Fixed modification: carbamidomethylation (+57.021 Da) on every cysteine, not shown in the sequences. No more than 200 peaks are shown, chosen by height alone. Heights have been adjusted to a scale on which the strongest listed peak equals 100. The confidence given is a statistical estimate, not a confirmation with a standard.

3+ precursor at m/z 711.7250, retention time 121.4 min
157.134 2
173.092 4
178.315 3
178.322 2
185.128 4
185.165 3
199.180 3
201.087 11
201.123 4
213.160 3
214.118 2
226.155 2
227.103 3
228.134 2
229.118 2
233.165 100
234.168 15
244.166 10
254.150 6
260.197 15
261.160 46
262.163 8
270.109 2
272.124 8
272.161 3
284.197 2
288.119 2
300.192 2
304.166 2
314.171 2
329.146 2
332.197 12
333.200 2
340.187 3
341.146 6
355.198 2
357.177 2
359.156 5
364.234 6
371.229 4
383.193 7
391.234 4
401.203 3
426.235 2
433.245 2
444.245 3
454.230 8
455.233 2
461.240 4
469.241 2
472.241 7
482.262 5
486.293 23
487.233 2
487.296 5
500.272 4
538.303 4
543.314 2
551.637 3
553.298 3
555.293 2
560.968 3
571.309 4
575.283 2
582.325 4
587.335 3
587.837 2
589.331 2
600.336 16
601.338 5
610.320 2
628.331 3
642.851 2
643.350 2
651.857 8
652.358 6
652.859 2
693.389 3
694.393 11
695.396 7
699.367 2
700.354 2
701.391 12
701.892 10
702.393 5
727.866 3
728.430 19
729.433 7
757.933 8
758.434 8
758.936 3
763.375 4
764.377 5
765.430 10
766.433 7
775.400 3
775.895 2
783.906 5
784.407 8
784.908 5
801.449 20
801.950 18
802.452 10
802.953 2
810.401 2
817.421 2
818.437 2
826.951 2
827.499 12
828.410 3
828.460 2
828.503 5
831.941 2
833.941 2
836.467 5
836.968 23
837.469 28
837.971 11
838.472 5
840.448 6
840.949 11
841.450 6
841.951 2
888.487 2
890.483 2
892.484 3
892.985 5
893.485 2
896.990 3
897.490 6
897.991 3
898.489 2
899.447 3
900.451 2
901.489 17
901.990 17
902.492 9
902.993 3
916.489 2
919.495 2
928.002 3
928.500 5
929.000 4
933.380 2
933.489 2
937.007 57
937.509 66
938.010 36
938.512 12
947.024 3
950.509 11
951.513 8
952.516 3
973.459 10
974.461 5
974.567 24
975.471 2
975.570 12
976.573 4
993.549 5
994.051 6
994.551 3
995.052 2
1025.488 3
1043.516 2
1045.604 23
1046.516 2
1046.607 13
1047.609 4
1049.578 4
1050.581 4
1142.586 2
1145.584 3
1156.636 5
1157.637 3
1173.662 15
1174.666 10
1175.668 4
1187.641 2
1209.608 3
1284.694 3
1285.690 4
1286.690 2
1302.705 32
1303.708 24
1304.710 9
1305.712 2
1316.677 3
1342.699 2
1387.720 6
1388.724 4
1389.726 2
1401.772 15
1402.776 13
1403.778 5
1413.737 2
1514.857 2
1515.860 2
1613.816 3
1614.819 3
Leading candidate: FLAEASLVEQAFVKNPEIK 99%
Mods: none
Chemical formula: C99H157N23O29
Precursor mass error: +0.7 ppm
Intensity explained: 77%
Bond coverage: 16 of 18
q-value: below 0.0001
Peak annotations:
  260.20 y2
  486.29 y4
  600.34 y5
  728.43 y6
  827.50 y7
  974.57 y8
  1045.60 y9
  1173.66 y10
  587.34 y10(2+)
  1302.71 y11
  651.86 y11(2+)
  1401.77 y12
  701.39 y12(2+)
  1514.86 y13
  757.93 y13(2+)
  801.45 y14(2+)
  836.97 y15(2+)
  901.49 y16(2+)
  937.01 y17(2+)
  993.55 y18(2+)
  261.16 b2
  332.20 b3
  461.24 b4
  371.23 y3-H2O
  582.33 y5-H2O
  1156.64 y10-NH3
  1284.69 y11-H2O
  1285.69 y11-NH3
  642.85 y11-H2O(2+)
  643.35 y11-NH3(2+)
  828.46 y15-NH3(2+)
  892.48 y16-H2O(2+)
  928.00 y17-H2O(2+)
  1387.72 b13-H2O
  233.17 a2
  433.25 a4
  157.13 internal LA-CO
  173.09 internal AE-CO
  185.13 internal LA
  185.17 internal LV-CO
  201.09 internal AE
  201.12 internal SL
  213.16 internal LV
  227.10 internal PE
  229.12 internal VE
  254.15 internal ASL-H2O
  270.11 internal EAS-H2O
  272.12 internal AEA
  272.16 internal ASL
  288.12 internal EAS
  300.19 internal SLV
  314.17 internal LAE
  329.15 internal EQA
  340.19 internal PEI
  341.15 internal NPE
  357.18 internal VEQ
  359.16 internal AEAS
  401.20 internal EASL
  454.23 internal NPEI
  469.24 internal KNPE
  234.17 a2 iso1
  262.16 b2 iso1
  333.20 b3 iso1
  455.23 internal NPEI iso1
  487.30 y4 iso1
  587.84 y10(2+) iso1
  601.34 y5 iso1
  652.36 y11(2+) iso1
  652.86 y11(2+) iso2
  701.89 y12(2+) iso1
  702.39 y12(2+) iso2
  729.43 y6 iso1
  758.43 y13(2+) iso1
  758.94 y13(2+) iso2
  801.95 y14(2+) iso1
  802.45 y14(2+) iso2
  802.95 y14(2+) iso3
  828.50 y7 iso1
  837.47 y15(2+) iso1
  837.97 y15(2+) iso2
  838.47 y15(2+) iso3
  892.99 y16-H2O(2+) iso1
  893.49 y16-H2O(2+) iso2
  901.99 y16(2+) iso1
  902.49 y16(2+) iso2
  902.99 y16(2+) iso3
  928.50 y17-H2O(2+) iso1
  929.00 y17-H2O(2+) iso2
  937.51 y17(2+) iso1
  938.01 y17(2+) iso2
  938.51 y17(2+) iso3
  975.57 y8 iso1
  976.57 y8 iso2
  994.05 y18(2+) iso1
  994.55 y18(2+) iso2
  995.05 y18(2+) iso3
  1046.61 y9 iso1
  1047.61 y9 iso2
  1157.64 y10-NH3 iso1
  1174.67 y10 iso1
  1175.67 y10 iso2
  1286.69 y11-NH3 iso1
  1303.71 y11 iso1
  1304.71 y11 iso2
  1305.71 y11 iso3
  1388.72 b13-H2O iso1
  1389.73 b13-H2O iso2
  1402.78 y12 iso1
  1403.78 y12 iso2
  1515.86 y13 iso1
Apparently also in the isolation window: LLHTIDEHHKDINLLVNAAGVFFPK/4 at m/z 711.14, with y2 244.17, b3 364.23, y3 391.23, y4 538.30, b6 693.39, y6 694.39, y7 765.43, y8 836.47, y9 950.51, y10 1049.58

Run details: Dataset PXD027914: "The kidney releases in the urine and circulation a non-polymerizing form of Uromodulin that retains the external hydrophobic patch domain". Conditions of this sample: organism: Homo sapiens; method: Orbitrap Fusion Lumos, trypsin digest, EThcD. The protease used was trypsin. Dissociation method: HCD.